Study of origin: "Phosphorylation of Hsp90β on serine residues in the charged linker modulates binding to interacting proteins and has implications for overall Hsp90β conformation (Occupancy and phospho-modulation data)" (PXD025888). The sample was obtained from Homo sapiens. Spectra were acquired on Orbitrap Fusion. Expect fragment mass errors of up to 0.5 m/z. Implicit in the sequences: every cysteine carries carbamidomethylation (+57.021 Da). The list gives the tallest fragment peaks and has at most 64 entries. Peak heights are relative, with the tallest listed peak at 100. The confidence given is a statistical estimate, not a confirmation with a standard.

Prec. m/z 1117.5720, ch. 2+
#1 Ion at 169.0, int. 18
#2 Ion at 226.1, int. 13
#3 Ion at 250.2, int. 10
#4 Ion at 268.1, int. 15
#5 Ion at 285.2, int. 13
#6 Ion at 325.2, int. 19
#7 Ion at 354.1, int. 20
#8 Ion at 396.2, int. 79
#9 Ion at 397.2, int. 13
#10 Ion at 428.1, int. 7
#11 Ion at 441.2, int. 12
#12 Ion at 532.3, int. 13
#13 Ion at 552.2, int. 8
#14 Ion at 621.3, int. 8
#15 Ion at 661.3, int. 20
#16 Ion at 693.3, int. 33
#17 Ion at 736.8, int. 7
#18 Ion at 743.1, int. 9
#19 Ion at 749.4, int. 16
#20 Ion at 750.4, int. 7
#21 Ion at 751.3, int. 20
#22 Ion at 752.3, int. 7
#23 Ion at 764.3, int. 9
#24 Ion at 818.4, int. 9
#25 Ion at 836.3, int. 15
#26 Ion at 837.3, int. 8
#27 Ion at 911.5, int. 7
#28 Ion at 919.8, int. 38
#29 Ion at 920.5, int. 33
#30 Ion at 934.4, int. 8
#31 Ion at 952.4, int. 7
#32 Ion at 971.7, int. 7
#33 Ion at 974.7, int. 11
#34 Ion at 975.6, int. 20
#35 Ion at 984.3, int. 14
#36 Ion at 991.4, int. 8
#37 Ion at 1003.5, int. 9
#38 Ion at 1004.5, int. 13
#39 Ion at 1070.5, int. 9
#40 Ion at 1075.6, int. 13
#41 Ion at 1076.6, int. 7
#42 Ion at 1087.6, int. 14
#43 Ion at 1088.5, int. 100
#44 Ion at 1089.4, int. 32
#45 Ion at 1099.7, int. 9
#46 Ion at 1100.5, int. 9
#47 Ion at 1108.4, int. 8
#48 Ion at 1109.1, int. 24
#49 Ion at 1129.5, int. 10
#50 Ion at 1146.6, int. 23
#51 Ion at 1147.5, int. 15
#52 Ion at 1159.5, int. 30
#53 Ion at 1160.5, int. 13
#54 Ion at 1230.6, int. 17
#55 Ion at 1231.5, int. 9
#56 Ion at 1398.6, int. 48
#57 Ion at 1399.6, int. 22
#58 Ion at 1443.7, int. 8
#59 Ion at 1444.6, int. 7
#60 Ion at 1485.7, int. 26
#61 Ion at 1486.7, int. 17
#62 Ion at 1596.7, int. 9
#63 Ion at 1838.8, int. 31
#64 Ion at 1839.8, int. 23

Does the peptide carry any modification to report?
Yes, it carries a heavy SILAC label on K19 and a heavy SILAC label on K23.

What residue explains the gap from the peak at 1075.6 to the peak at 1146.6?
It works out to 71.0, which fits alanine (A) (residue mass 71.0).

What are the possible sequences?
{"APVQPQQSPAAAPGGTDEK[Label:13C(6)15N(2)]PSGK[Label:13C(6)15N(2)]": "99%"}

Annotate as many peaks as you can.
169.0 [b2], 250.2 [b3-H2O], 268.1 [b3], 396.2 [y4 or b4], 532.3 [y5], 621.3 [b6], 661.3 [y6], 749.4 [b7], 750.4 [b7 isotope], 818.4 [b8-H2O], 836.3 [b8], 837.3 [b8 isotope], 919.8 [y19 2+ or b19 2+], 934.4 [y9], 991.4 [y10], 1004.5 [b10], 1070.5 [y11-H2O], 1075.6 [b11], 1076.6 [b11 isotope], 1088.5 [y11], 1089.4 [y11 isotope], 1108.4 [precursor-H2O 2+], 1129.5 [b12-NH3], 1146.6 [b12], 1147.5 [b12 isotope], 1159.5 [y12], 1160.5 [y12 isotope], 1230.6 [y13], 1231.5 [y13 isotope], 1398.6 [y15], 1399.6 [y15 isotope], 1485.7 [y16], 1486.7 [y16 isotope], 1596.7 [y17-NH3], 1838.8 [y19 or b19]

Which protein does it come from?
26S proteasome non-ATPase regulatory subunit 2 (PSMD2, Q13200), residues 9 to 31.

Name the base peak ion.
The m/z 1088.5 peak is y11, meaning the last 11 residues (PGGTDEKPSGK), charge 1+.